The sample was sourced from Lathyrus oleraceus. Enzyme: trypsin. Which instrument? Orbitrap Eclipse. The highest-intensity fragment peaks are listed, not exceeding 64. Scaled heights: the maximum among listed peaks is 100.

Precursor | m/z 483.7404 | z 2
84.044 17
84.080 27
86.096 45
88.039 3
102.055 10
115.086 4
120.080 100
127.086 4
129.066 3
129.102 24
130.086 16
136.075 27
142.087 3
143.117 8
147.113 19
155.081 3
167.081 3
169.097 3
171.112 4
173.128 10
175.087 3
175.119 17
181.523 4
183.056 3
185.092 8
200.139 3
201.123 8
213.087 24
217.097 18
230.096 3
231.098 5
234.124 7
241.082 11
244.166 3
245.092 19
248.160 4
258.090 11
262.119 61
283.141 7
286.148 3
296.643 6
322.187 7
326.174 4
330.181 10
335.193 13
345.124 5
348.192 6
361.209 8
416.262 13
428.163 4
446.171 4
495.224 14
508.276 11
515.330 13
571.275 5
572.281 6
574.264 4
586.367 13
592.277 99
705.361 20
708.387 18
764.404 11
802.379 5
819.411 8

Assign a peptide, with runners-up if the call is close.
{"FNIPC[Carbamidomethyl]STK": "99%"}

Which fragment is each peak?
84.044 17 ?
84.080 27 K-NH3 immonium
86.096 45 L/I immonium
88.039 3 ?
102.055 10 ?
115.086 4 ?
120.080 100 F immonium
127.086 4 ?
129.066 3 ?
129.102 24 y1-H2O
130.086 16 y1-NH3
136.075 27 ?
142.087 3 ?
143.117 8 ?
147.113 19 y1
155.081 3 ?
167.081 3 ?
169.097 3 ?
171.112 4 ?
173.128 10 ?
175.087 3 ?
175.119 17 ?
181.523 4 ?
183.056 3 ?
185.092 8 ?
200.139 3 ?
201.123 8 ?
213.087 24 ?
217.097 18 ?
230.096 3 int(PC[Carbamidomethyl]-CO)
231.098 5 ?
234.124 7 a2
241.082 11 ?
244.166 3 ?
245.092 19 b2-NH3
248.160 4 y2
258.090 11 int(PC[Carbamidomethyl])
262.119 61 b2
283.141 7 ?
286.148 3 ?
296.643 6 y5²⁺
322.187 7 ?
326.174 4 ?
330.181 10 ?
335.193 13 y3
345.124 5 int(PC[Carbamidomethyl]S)
348.192 6 ?
361.209 8 ?
416.262 13 ?
428.163 4 ?
446.171 4 int(PC[Carbamidomethyl]ST)
495.224 14 y4
508.276 11 ?
515.330 13 ?
571.275 5 ?
572.281 6 ?
574.264 4 y5-H2O
586.367 13 ?
592.277 99 y5
705.361 20 y6
708.387 18 ?
764.404 11 ?
802.379 5 y7-NH3
819.411 8 y7

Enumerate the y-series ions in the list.
y1, y2, y3, y4, y5, y6 and y7.

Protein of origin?
Uncharacterized protein (KIW84_070013, A0A9D4VEK6, Pisum sativum), residues 159 to 166.